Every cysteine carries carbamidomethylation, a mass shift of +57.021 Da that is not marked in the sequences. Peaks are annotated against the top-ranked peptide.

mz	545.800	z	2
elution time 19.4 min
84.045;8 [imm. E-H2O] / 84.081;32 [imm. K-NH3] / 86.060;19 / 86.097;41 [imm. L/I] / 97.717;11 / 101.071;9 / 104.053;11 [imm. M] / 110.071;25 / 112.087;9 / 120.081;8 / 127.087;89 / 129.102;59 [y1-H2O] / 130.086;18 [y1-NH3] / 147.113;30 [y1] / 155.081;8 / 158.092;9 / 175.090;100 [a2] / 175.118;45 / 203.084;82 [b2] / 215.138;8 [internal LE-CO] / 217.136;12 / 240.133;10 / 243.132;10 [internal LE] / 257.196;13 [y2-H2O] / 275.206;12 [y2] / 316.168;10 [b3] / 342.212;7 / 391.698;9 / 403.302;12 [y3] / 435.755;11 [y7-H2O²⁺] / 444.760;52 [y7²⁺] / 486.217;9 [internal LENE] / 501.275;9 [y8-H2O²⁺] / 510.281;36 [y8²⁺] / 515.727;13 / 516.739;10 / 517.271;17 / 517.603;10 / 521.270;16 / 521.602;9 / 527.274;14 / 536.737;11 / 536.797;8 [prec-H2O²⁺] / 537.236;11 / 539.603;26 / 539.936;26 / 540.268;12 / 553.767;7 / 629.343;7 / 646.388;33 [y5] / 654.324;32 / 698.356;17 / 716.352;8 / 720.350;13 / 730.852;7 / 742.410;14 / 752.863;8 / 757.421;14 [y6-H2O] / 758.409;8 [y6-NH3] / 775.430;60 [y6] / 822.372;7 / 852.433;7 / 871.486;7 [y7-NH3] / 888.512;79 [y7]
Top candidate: AMLENEKKK [0.99]
Modified residues: none | Molecular formula: C46H83N13O15S | Protein match: Moesin (MSN, P26038) | Protein positions: 321-329 | Measured neutral mass: 1089.585 Da

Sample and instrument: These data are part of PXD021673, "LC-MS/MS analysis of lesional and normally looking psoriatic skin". Species sampled: Homo sapiens. Protease: trypsin. The peptide ions were fragmented by HCD; the mass spectrometer was Q Exactive.